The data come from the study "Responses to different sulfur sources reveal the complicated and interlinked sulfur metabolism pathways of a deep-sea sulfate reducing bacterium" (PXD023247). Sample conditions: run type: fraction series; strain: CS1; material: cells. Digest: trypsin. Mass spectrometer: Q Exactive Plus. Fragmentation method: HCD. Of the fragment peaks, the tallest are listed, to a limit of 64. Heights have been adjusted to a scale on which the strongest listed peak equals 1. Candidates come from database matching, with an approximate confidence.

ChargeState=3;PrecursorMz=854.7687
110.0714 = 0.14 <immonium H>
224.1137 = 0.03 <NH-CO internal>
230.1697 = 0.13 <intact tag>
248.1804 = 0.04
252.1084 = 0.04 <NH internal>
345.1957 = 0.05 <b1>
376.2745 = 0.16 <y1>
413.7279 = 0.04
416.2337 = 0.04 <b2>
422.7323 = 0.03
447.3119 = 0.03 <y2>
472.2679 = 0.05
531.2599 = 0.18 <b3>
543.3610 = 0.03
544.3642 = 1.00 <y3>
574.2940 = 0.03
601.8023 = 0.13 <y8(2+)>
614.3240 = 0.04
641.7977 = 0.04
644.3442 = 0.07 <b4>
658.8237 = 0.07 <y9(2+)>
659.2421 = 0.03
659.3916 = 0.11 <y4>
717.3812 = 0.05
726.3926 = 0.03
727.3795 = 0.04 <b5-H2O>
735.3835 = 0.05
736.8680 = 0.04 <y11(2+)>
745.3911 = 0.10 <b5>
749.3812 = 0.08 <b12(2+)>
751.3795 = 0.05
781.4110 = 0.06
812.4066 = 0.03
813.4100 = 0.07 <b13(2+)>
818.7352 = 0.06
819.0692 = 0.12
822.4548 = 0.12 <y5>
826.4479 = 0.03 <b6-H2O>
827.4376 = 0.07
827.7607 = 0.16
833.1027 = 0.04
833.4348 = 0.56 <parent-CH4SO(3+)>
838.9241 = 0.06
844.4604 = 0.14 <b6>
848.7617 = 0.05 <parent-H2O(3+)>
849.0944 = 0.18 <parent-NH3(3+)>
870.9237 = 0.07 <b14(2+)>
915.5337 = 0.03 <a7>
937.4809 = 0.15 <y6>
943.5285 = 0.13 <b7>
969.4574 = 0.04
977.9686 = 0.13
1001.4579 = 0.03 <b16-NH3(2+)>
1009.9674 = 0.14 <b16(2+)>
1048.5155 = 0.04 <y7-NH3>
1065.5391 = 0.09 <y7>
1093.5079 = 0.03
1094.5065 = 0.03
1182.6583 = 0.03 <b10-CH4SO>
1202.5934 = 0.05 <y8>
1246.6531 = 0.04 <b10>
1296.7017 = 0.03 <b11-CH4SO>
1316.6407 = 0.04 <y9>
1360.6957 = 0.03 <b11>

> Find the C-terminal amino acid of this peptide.
K (lysine).

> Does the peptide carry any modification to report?
Reportable modification: yes; a TMT 6/10/11-plex tag on the N-terminus, oxidation on M8 and a TMT 6/10/11-plex tag on K19.

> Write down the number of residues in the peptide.
Peptide length = 19 residues.

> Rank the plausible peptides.
1. (tmt)-DADITVVM(ox)GVNHQDYDPAK(tmt) (0.99)